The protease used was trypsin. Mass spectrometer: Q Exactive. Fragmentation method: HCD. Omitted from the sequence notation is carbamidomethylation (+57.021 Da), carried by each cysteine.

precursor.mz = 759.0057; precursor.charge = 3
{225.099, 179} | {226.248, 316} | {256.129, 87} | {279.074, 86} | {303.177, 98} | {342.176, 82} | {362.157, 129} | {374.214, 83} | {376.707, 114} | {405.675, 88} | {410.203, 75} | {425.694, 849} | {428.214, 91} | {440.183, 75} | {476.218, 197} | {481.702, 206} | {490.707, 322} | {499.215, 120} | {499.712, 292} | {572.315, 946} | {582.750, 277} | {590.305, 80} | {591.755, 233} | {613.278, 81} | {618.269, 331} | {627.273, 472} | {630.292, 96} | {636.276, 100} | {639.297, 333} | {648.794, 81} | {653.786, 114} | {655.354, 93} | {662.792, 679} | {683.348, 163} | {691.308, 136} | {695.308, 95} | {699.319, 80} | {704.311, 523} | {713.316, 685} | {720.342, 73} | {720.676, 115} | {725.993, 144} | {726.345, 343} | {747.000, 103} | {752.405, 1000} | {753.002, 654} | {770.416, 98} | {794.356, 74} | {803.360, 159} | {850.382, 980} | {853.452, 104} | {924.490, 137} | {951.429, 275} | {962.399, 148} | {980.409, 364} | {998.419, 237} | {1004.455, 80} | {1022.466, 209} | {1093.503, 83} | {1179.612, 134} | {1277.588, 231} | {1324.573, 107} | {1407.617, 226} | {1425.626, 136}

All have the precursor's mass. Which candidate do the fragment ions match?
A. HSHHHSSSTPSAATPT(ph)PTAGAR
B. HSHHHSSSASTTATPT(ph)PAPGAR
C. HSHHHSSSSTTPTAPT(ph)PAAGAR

Candidate A. The number of matched b and y ions is 24 for A, 6 for B and 7 for C.

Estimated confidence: firm
Peak identities:
225.099 → b2+
256.129 → PSA internal
279.074 → PT(ph) internal
303.177 → y3+
362.157 → b3+
374.214 → y4+
376.707 → y8-H3PO4++
405.675 → b7++
425.694 → y8++
428.214 → PSAAT internal
440.183 → b8-H2O++
476.218 → y9++
490.707 → b9-H2O++
499.215 → b4+
499.712 → b9++
572.315 → y6+
582.750 → b11-H2O++
590.305 → y13-H3PO4++
591.755 → b11++
618.269 → b5-H2O+
627.273 → b12++
630.292 → y13-H2O++
636.276 → b5+
639.297 → y13++
653.786 → b13-H2O++
655.354 → y7-H3PO4+
662.792 → b13++
704.311 → b14-H2O++
713.316 → b14++
726.345 → parent-H3PO4+++
752.405 → y8-H3PO4+
753.002 → parent-H2O+++
803.360 → b16-H3PO4++
850.382 → y8+
853.452 → y9-H3PO4+
924.490 → y10-H3PO4+
951.429 → y9+
980.409 → b9-H2O+
998.419 → b9+
1004.455 → y10-H2O+
1022.466 → y10+
1093.503 → y11+
1179.612 → y13-H3PO4+
1277.588 → y13+
1324.573 → b13+
1407.617 → b14-H2O+
1425.626 → b14+